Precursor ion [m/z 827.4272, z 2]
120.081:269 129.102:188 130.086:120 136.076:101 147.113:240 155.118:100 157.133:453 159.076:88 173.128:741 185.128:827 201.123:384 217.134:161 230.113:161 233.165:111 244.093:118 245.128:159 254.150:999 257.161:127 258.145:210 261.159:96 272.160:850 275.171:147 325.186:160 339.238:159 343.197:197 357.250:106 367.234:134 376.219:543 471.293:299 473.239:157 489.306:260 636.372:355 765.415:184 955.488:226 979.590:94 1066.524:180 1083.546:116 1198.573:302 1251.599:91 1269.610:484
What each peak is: 147.113 y1; 275.171 y2; 376.219 y3; 489.306 y4; 636.372 y5; 765.415 y6; 955.488 y7; 1083.546 y8; 1198.573 y9; 1269.610 y10; 185.128 b2; 272.160 b3; 129.102 y1-H2O; 130.086 y1-NH3; 257.161 y2-H2O; 258.145 y2-NH3; 471.293 y4-H2O; 1066.524 y8-NH3; 1251.599 y10-H2O; 254.150 b3-H2O; 367.234 b4-H2O; 157.133 a2; 159.076 internal AS; 173.128 internal SI-CO; 201.123 internal SI; 230.113 internal TQ; 233.165 internal FL-CO; 244.093 internal DQ; 261.159 internal FL; 325.186 internal LTQ-H2O; 343.197 internal LTQ; 120.081 immonium F
Ranking:
1) LASIADQW[Trp->Kynurenin]EFLTQK | good
Modified residues: oxidation to kynurenine on W8
Formula: C75H116N18O24
Calculated mass: 1652.8410 Da
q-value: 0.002
Neutral mass: 1652.840 Da

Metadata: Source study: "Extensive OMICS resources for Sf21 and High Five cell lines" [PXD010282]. Organisms in this study: Spodoptera frugiperda and Trichoplusia ni. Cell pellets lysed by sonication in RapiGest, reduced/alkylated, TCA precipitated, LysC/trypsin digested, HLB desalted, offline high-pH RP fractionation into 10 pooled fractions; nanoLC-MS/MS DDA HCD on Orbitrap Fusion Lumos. Recorded for this sample: strain: Sf21; material: cells; extract: tryptic peptides, high pH reversed-phase prefractionated; method: MaxQuant Andromeda peak list, HCD FTMS. For digestion, trypsin was used. Where isotope peaks gave a fragment's charge, it was converted to its singly charged m/z.